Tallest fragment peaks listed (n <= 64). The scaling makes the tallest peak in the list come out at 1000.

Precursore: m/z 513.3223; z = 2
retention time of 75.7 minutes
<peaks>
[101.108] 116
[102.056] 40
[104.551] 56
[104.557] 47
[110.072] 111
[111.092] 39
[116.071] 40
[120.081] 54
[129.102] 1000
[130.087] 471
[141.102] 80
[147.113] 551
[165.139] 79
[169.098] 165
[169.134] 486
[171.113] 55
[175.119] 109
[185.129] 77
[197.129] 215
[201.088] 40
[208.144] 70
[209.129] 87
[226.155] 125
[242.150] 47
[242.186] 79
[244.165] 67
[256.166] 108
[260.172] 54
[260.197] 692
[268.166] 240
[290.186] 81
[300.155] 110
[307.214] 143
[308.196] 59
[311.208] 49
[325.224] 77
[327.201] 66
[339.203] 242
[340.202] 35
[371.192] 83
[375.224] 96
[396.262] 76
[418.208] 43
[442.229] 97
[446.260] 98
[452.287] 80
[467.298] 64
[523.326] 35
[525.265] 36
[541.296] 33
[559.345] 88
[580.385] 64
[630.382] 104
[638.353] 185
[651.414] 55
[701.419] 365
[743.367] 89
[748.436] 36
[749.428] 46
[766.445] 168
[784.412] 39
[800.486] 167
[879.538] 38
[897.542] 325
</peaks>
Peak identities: 147.113 y(1) | 260.197 y(2) | 375.224 y(3) | 446.260 y(4) | 559.345 y(5) | 630.382 y(6) | 701.419 y(7) | 800.486 y(8) | 897.542 y(9) | 226.155 b(2) | 325.224 b(3) | 396.262 b(4) | 467.298 b(5) | 580.385 b(6) | 651.414 b(7) | 766.445 b(8) | 879.538 b(9) | 129.102 y(1)-H2O | 130.087 y(1)-NH3 | 242.186 y(2)-H2O | 208.144 b(2)-H2O | 209.129 b(2)-NH3 | 307.214 b(3)-H2O | 308.196 b(3)-NH3 | 748.436 b(8)-H2O | 101.108 a(1) | 169.134 int. PV-CO | 171.113 int. VA | 185.129 int. AL | 197.129 int. PV | 242.150 int. VAA | 256.166 int. AAL | 268.166 int. PVA | 300.155 int. LAD | 327.201 int. AALA | 339.203 int. PVAA | 371.192 int. ALAD | 452.287 int. PVAAL | 523.326 int. PVAALA
Candidate: KPVAALADLK (99%)
PTMs: none
Chemical formula: C47H84N12O13
Calculated mass: 1024.6281 Da
Error: +1.9 ppm
Share of listed intensity explained: 80%
Bond coverage: 9 of 9
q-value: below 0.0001
Protein: ABC transporter, substrate-binding protein, family 7 (L490_2798, A0ABR4RKG5)
Protein positions: 149-158
Species: Bordetella bronchiseptica
Measured neutral mass: 1024.630 Da

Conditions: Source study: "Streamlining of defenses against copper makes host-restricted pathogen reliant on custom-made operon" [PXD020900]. Sample: Bordetella bronchiseptica. Conditions of this sample: material: cells; medium: Stainer-Scholte medium. Protein digestion was performed with trypsin. The spectra were recorded on Q Exactive.